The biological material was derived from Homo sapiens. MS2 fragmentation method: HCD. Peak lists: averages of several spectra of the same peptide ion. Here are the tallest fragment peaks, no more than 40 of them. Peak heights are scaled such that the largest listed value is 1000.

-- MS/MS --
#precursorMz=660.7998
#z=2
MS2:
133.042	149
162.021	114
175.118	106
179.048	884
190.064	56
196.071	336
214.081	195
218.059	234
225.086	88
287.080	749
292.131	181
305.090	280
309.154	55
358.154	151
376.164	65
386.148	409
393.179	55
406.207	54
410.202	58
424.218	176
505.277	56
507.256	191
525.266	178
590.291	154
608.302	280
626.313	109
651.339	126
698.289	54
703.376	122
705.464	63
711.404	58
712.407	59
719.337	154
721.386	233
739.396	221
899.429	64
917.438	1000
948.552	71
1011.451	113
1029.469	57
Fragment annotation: immonium C(cam) 133.042; y1 179.048; a2 190.064; b2 218.059; b3-18 287.080; y2 292.131; b3 305.090; b4-18 386.148; y3 393.179; internal PTGPA 424.218; internal PTGPAT 525.266; y7 719.337; y9-18 899.429; y9 917.438; b11-18 1011.451; b11 1029.469
Suggested sequence: GC[+57.0215]SVPTGPATTIC[+57.0215]
Est. probability: 0.99
Close rivals: none in contention
Formula: C53H89N15O20S2 | Calculated mass: 1319.5850 Da | Intensity explained: 61% | Bond coverage: 7 of 12 | Protein's organism: Homo sapiens | Order not fixed by the main ion series: G1-C2, P5-T6, G7-T10